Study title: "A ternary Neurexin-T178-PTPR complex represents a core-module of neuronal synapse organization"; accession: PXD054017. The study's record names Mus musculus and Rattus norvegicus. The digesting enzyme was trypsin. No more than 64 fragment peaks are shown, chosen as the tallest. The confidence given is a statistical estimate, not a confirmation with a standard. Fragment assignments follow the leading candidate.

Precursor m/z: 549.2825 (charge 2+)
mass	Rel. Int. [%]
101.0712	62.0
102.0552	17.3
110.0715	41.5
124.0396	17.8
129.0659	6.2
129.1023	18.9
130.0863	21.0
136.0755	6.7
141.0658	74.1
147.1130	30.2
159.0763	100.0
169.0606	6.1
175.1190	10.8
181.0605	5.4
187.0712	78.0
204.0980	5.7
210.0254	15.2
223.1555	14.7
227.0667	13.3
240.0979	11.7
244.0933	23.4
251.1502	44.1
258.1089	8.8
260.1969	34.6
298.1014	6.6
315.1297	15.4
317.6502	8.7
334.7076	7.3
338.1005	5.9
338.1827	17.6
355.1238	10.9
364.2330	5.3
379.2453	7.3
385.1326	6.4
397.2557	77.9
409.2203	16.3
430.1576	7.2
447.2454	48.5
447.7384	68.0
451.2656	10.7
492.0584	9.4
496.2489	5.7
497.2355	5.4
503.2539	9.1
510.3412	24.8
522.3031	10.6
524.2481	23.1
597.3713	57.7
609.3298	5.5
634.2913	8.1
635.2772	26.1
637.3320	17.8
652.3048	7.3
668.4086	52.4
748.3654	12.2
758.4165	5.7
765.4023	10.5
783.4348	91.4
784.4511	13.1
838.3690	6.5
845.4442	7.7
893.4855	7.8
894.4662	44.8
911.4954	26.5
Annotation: y1 at 147.1130, y2 at 260.1969, y3 at 397.2557, y4 at 510.3412, y5 at 597.3713, y6 at 668.4086, y6 2+ at 334.7076, y7 at 783.4348, y8 at 911.4954, b2 at 187.0712, b3 at 315.1297, b4 at 430.1576, b8 at 838.3690, y1-H2O at 129.1023, y1-NH3 at 130.0863, y3-H2O at 379.2453, y8-H2O at 893.4855, y8-NH3 at 894.4662, y8-H2O 2+ at 447.2454, y8-NH3 2+ at 447.7384, b2-H2O at 169.0606, b3-NH3 at 298.1014, a2 at 159.0763, internal IH-CO at 223.1555, internal EQ-H2O at 240.0979, internal QD at 244.0933, internal IH at 251.1502, internal EQ at 258.1089, internal SIH at 338.1827, internal IHL at 364.2330, internal ASIH at 409.2203, internal SIHL at 451.2656, Q immonium at 101.0712, E immonium at 102.0552, H immonium at 110.0715
Possible identities: {"GEQDASIHLK": 0.99}
Mods: none; Elemental formula: C46H76N14O17; Theoretical neutral mass: 1096.5513 Da; Precursor error: -0.8 ppm; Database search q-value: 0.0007; Order not shown by the fragments: G1-E2